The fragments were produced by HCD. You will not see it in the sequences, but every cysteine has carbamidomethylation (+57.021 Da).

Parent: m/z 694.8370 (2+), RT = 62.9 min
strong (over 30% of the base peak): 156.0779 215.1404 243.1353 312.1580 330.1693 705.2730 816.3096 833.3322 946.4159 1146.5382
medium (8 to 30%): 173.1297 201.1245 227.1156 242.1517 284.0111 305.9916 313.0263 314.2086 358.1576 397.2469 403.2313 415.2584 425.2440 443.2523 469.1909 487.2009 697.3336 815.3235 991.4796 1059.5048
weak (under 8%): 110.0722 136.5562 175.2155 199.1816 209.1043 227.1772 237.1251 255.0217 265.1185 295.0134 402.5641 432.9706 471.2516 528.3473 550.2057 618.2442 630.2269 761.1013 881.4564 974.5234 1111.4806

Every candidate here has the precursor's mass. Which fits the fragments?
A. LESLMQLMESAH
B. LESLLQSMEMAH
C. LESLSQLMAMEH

Best fit: B
Matched fragment ions of the b and y series: 8 for A, 13 for B and 9 for C.

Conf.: very strong, 99%
Peak labels: 110.0722 immonium H, 156.0779 y1, 173.1297 internal SL-28, 199.1816 internal LL-28, 201.1245 internal SL, 209.1043 y2-18, 215.1404 a2, 227.1156 y2, 227.1772 internal LL, 242.1517 internal LQ, 243.1353 b2, 312.1580 b3-18, 314.2086 internal SLL, 330.1693 b3, 358.1576 y3, 415.2584 a4, 425.2440 b4-18, 443.2523 b4, 469.1909 y4-18, 487.2009 y4, 618.2442 y5, 705.2730 y6, 815.3235 y7-18, 816.3096 y7-17, 833.3322 y7, 946.4159 y8, 1059.5048 y9, 1146.5382 y10